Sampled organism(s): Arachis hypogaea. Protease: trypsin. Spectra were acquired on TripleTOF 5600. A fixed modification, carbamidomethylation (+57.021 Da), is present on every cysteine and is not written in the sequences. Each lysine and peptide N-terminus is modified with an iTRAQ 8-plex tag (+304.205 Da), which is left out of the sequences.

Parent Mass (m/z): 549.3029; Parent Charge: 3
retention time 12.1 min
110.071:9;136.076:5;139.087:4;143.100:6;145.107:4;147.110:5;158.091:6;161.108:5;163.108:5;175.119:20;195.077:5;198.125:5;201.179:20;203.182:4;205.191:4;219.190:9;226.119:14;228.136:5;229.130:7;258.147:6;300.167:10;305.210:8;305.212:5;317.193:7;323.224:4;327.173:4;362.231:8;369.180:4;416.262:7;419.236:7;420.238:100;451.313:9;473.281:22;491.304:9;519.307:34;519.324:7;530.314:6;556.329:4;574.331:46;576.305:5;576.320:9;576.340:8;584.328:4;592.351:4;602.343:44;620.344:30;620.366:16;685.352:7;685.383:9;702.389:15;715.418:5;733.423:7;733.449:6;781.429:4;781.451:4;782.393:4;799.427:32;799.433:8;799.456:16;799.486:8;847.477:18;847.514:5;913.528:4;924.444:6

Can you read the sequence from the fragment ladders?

Precursor at m/z 549.3029 and 3+, hence neutral mass 1644.887 Da.

y series, C-terminal residue first, counted from water plus a proton (19.018):
y1 175.119: +156.101 = R
y3 317.193: +142.074 = a gap consistent with A + A
y4 416.262: +99.069 = V
y5 473.281: +57.019 = G
y6 574.331: +101.050 = T
y7 702.389: +128.058 = Q
y8 799.433: +97.044 = P
Going from the last y ion to the whole peptide (MH+): 846.46 = residues not identified by this step

The b series is read from the N-terminus and starts from a proton (1.007):
b1 420.238: +419.231 = D with the terminal +304.21
b2 519.307: +99.069 = V
b3 620.366: +101.059 = T
b4 733.449: +113.083 = L/I
b5 847.477: +114.028 = N

Together the steps give DVTLNPQTGV{142.074}R, with each open stretch written as its mass. Read L as L or I.

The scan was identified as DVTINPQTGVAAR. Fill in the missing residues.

- AA: calculated 142.074, observed 142.074
The peptide's calculated mass is 1644.910 Da.

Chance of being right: 0.99
Identified fragments: 158.091 is y_1-NH3+; 175.119 is y_1+; 198.125 is int(PQ-CO); 226.119 is int(PQ); 228.136 is int(IN); 229.130 is y_2-NH3+; 258.147 is int(TGV); 300.167 is y_3-NH3+; 305.212 is whole tag; 317.193 is y_3+; 416.262 is y_4+; 420.238 is b_1+; 473.281 is y_5+; 491.304 is a_2+; 519.307 is b_2+; 556.329 is y_6-H2O+; 574.331 is y_6+; 592.351 is a_3+; 602.343 is b_3-H2O+; 620.366 is b_3+; 685.352 is y_7-NH3+; 702.389 is y_7+; 715.418 is b_4-H2O+; 733.449 is b_4+; 781.429 is y_8-H2O+; 799.433 is y_8+; 847.477 is b_5+